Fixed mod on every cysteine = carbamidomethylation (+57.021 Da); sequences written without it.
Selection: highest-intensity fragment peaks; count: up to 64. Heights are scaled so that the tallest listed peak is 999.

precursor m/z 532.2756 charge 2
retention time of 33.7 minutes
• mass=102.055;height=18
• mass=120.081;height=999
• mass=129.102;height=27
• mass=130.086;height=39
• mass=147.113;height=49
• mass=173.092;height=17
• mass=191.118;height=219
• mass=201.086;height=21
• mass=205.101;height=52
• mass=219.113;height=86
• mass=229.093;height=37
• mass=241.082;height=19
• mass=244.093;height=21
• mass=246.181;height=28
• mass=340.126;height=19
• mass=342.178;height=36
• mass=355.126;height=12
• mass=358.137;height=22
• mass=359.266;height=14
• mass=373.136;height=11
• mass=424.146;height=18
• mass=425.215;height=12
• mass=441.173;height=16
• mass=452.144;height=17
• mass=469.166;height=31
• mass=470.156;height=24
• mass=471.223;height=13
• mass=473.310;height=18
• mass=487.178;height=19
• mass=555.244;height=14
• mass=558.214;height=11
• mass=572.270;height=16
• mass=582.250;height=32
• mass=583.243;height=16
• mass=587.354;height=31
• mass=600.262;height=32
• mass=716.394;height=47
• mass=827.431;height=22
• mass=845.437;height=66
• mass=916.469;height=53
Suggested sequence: FAEENNLVK, firm
Monoisotopic mass: 1062.5346 Da
Error: +1.9 ppm
Share of listed intensity explained: 86%
Bond coverage: 8 of 8
Protein: BMP family ABC transporter substrate-binding protein (FUT82_12460, A0AAE6M7N3)
Residues: 60-68
Precursor neutral mass: 1062.537 Da
Assigned peaks: immonium F at 120.081, a2 at 191.118, b2 at 219.113, y7 at 845.437, y8 at 916.469, y1 at 147.113, y6 at 716.394, y1-NH3 at 130.086, internal NN at 229.093, internal NNL at 342.178, y5 at 587.354, y2 at 246.181, y1-H2O at 129.102, internal ENN at 358.137, y7-H2O at 827.431, internal AE at 201.086, internal EN at 244.093, internal ENN-H2O at 340.126, internal EENN at 487.178, immonium E at 102.055, y4 at 473.310, internal AE-CO at 173.092, y3 at 359.266, internal ENNL at 471.223, internal EEN-H2O at 355.126, internal EEN at 373.136

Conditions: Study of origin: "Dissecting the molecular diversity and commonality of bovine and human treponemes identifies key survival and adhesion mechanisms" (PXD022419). Experimental condition: material: cell pellet. The digestion used trypsin. Tandem mass spectra were obtained on Q Exactive.